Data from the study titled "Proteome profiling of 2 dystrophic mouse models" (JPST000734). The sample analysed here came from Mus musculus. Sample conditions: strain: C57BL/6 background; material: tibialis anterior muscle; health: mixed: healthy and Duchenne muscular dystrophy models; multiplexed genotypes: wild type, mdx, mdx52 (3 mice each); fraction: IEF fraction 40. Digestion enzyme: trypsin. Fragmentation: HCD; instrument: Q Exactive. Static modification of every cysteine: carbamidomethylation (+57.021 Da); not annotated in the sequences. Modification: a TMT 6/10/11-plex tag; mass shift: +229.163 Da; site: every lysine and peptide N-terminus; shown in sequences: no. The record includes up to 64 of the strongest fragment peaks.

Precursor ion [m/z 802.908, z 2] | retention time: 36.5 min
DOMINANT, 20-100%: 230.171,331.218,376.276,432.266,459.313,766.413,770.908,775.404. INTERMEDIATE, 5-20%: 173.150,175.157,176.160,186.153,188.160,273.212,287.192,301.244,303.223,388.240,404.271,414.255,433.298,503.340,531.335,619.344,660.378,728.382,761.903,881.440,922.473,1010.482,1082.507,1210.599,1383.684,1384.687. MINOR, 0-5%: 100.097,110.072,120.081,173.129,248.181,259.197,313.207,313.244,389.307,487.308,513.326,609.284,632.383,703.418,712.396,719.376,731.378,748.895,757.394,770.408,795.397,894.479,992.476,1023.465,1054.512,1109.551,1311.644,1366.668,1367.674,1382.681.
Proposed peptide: TTVEDFCM[Oxidation]K
Posterior probability: 99%
Mods: oxidation on M8 | Formula: C63[13C]8H115N13[15N]2O22S2 | Monoisotopic mass: 1603.7992 Da | Backbone bonds with an ion: 8 of 8 | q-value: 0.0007 | Source protein: Developmentally-regulated GTP-binding protein 1 (Drg1, P32233) | Position in protein: 316-324
Peak assignments: imm F (120.081); intact tag (230.171); a1 (303.223); b1 (331.218); y1 (376.276); a2 (404.271); b2-H2O (414.255); b2 (432.266); y2-CH4SO (459.313); a3 (503.340); b3-H2O (513.326); b3 (531.335); y3-CH4SO (619.344); a4 (632.383); b4 (660.378); b5-H2O (757.394); y4-CH4SO (766.413); precursor-CH4SO++ (770.908); b5 (775.404); y5-CH4SO (881.440); a6 (894.479); b6 (922.473); y6-CH4SO (1010.482); a7 (1054.512); b7 (1082.507); y7-CH4SO (1109.551); y8-CH4SO (1210.599)